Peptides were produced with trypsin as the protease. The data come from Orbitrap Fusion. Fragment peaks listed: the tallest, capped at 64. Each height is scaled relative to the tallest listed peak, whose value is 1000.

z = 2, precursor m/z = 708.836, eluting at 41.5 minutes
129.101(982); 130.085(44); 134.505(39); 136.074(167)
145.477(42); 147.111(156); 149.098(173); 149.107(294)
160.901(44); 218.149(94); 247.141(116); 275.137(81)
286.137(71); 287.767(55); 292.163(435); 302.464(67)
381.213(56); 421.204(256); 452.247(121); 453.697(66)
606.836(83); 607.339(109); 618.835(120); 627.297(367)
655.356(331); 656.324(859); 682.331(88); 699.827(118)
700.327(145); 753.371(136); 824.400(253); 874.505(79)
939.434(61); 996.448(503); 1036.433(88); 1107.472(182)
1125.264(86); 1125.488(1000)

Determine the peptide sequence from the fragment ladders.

The precursor at m/z 708.836 with charge 2+ has a neutral mass of 1415.657 Da.

y series, reading in from the C-terminus, initial value water plus a proton (19.018):
y1 147.111: +128.093 = K
y2 218.149: +71.038 = A
y3 381.213: +163.064 = Y
y4 452.247: +71.034 = A
y6 682.331: +230.084 = a gap that may be E + T (this step gives no order)
y7 753.371: +71.040 = A
y8 824.400: +71.029 = A
y9 939.434: +115.034 = D
y10 996.448: +57.014 = G
y11 1125.488: +129.040 = E
Mass difference, last y ion to MH+: 291.18 = a gap that may be K + Y (this step gives no order)

b series read N-terminus first; origin at a proton (1.007):
b2 292.163: +291.156 = a gap that may be K + Y (this step gives no order)
b3 421.204: +129.041 = E

From these steps alone: <gap 291.156>EGDAA<gap 230.084>AYAK.

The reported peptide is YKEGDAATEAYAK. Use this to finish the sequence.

- YK: calculated 291.158, observed 291.156
- TE: calculated 230.090, observed 230.084
Total: 1415.657 Da calculated, 1415.657 Da from the precursor.

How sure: near certain, 99%
Annotated peaks: y11 at 1125.488, y1-H2O at 129.101, y10 at 996.448, b2 at 292.163, y12++ at 627.297, b3 at 421.204, y8 at 824.400, y11-H2O at 1107.472, imm(Y) at 136.074, y1 at 147.111, precursor-NH3++ at 700.327, y7 at 753.371, y4 at 452.247, precursor-H2O++ at 699.827, y2 at 218.149, b10 at 1036.433, y6 at 682.331, b2-NH3 at 275.137, y9 at 939.434, y3 at 381.213, y1-NH3 at 130.085